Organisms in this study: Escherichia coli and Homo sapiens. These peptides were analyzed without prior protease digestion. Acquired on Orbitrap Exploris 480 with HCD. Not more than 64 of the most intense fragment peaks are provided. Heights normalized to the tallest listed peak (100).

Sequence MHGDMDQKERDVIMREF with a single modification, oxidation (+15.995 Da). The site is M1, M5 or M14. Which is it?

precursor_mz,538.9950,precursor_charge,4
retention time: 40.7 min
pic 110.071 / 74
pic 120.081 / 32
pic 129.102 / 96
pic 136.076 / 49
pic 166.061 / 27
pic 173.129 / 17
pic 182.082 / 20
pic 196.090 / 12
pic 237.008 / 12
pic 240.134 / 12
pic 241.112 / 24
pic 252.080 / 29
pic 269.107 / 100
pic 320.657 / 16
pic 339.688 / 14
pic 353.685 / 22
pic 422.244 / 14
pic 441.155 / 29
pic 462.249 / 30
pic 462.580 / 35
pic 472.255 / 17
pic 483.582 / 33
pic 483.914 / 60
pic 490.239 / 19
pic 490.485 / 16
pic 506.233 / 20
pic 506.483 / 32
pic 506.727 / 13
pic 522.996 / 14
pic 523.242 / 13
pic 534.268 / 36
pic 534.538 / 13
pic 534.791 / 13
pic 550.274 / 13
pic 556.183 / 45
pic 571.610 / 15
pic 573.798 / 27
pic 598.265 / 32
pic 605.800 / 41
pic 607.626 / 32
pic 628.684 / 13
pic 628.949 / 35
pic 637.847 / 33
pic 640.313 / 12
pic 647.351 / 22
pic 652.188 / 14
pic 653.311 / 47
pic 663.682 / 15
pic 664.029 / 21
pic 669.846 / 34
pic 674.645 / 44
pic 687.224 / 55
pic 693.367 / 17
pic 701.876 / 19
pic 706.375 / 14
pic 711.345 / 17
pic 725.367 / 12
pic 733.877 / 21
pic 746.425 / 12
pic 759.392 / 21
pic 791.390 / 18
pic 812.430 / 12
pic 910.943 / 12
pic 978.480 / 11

Position of the modification: M14. Written out: MHGDMDQKERDVIM(ox)REF. Evidence: y9^2 at 605.800, y10^2 at 669.846 and b6 at 687.224. Fits M14. Does not fit M5. It is M14, and not M1, that fits b2 at 269.107, y16^3 at 674.645 and b6 at 687.224.

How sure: firm, 99%
Interpreted peaks:
imm H	110.071
imm F	120.081
a2	241.112
b2	269.107
b4	441.155
y16^4	506.233
y16^4+i	506.483
precursor-CH4SO^4	522.996
precursor-CH4SO^4+i	523.242
y4-CH4SO	534.268
y13^3	571.610
y9-CH4SO^2	573.798
y4	598.265
y9^2	605.800
y10-CH4SO^2	637.847
y5-CH4SO	647.351
y10^2	669.846
y16^3	674.645
b6	687.224
y11-CH4SO^2	701.876
y5	711.345
y11-NH3^2	725.367
y11^2	733.877
y6-CH4SO	746.425
y12-CH4SO^2	759.392
y12^2	791.390